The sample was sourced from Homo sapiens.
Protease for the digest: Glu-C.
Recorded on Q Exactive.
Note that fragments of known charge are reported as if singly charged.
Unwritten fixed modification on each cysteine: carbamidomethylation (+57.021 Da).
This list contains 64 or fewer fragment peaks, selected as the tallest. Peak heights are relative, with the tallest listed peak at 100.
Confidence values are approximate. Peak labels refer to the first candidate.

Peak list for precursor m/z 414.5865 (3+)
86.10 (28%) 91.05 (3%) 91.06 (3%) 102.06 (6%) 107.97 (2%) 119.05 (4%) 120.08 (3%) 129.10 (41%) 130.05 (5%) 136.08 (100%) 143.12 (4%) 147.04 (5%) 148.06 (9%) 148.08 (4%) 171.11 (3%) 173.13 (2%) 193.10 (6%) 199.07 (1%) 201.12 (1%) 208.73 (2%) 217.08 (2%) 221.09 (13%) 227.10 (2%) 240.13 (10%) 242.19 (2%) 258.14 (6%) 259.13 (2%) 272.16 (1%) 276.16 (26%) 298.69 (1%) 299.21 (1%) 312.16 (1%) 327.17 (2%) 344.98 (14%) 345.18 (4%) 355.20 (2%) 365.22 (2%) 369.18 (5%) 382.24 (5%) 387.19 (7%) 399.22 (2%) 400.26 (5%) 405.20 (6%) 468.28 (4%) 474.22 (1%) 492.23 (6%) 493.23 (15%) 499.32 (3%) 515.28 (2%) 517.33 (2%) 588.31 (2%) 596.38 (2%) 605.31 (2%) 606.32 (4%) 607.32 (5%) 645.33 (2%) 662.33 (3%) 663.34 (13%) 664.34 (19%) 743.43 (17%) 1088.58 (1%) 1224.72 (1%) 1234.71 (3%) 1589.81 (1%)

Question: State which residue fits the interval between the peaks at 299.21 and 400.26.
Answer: The gap equals 101.05 and corresponds to threonine (T), which has a residue mass of 101.05.

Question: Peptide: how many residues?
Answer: Length: 11 residues.

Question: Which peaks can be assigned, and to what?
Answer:
| m/z | ion |
|---|---|
| 148.06 | y1+ +E |
| 276.16 | y2+ +K |
| 517.33 | y4+ +KL |
| 743.43 | y6+ +PE |
| 299.21 | b3+ +KGI |
| 400.26 | b4+ +T |
| 499.32 | b5+ +V |
| 596.38 | b6+ +P |
| 298.69 | b6++ |
| 130.05 | y1-H2O+ |
| 258.14 | y2-H2O+ |
| 259.13 | y2-NH3+ |
| 382.24 | b4-H2O+ |
| 272.16 | int(GIT) |
| 355.20 | int(PEK) |
| 468.28 | int(PEKL) |
| 86.10 | imm. L/I |
| 102.06 | imm. E |

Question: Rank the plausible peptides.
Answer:
#1 KGITVPEKLKE 99%

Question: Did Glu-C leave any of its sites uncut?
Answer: Uncut after E7; total 1.